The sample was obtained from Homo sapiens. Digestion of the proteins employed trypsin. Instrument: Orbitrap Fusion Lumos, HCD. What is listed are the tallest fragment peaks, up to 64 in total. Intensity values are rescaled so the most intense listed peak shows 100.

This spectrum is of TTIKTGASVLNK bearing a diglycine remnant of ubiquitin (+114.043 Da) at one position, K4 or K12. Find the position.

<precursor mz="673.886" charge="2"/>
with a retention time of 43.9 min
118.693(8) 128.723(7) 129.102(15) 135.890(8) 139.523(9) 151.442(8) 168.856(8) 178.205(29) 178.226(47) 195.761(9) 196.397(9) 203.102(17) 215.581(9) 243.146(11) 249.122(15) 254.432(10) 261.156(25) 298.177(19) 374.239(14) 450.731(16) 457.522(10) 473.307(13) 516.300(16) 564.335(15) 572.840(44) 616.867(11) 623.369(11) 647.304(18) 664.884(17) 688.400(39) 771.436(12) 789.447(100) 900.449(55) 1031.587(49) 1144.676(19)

The position is K4, as in TTIK[+114.0429]TGASVLNK. Ion evidence (y3 at 374.239, y7 at 688.400 and y8 at 789.447) fits K4, not K12.

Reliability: very strong
Identified fragments:
mz,ion
261.156,y2
374.239,y3
473.307,y4
688.400,y7
789.447,y8
1031.587,y9
516.300,y9++
1144.676,y10
572.840,y10++
623.369,y11++
203.102,b2
129.102,y1-H2O
243.146,y2-H2O
771.436,y8-H2O
564.335,y10-NH3++
298.177,b3-H2O
664.884,p-H2O++